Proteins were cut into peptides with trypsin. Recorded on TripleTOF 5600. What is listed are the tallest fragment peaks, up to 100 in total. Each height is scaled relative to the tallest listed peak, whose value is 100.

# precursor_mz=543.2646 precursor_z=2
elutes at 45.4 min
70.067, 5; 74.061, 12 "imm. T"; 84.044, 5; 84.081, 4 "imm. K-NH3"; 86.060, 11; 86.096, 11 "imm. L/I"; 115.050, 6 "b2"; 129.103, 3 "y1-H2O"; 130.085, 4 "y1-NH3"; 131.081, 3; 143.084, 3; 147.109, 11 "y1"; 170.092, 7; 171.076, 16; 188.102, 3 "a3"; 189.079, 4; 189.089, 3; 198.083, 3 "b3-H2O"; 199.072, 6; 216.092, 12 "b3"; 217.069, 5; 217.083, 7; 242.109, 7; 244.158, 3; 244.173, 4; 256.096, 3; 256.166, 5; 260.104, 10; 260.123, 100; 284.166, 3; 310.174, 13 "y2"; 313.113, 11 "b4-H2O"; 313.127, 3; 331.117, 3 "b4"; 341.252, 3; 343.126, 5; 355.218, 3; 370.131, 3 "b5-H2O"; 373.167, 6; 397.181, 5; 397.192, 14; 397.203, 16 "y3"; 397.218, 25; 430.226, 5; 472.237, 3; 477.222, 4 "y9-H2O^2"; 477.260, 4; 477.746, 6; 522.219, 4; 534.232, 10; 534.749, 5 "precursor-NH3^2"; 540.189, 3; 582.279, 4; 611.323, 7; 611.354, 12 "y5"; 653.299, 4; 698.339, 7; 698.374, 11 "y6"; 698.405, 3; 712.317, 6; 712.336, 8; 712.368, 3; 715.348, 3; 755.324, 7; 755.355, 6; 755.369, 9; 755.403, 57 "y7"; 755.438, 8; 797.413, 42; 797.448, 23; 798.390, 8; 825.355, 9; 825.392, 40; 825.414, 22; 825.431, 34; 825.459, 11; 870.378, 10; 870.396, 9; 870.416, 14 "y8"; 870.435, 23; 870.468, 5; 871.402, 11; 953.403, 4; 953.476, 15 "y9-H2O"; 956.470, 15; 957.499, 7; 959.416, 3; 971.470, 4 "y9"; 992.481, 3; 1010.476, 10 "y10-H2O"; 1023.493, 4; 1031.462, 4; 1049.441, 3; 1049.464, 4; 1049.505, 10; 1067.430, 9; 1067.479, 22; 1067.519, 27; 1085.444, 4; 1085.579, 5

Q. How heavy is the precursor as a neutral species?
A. 1084.515 Da, from (m/z − 1.00728) × 2.

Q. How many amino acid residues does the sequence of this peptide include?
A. 11 residues long.

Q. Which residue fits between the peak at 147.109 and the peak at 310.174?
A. The peaks are 163.065 apart, matching tyrosine (Y) with residue mass 163.063.

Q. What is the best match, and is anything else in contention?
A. GGTDGSTISYK (99%)

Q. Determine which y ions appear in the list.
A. y1, y2, y3, y5, y6, y7, y8 and y9.

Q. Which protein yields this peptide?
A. Peptidase T (pepT, A5VJI8, Limosilactobacillus reuteri), residues 361 to 371.

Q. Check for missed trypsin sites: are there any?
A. No missed cleavages.

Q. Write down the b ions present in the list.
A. b2, b3 and b4.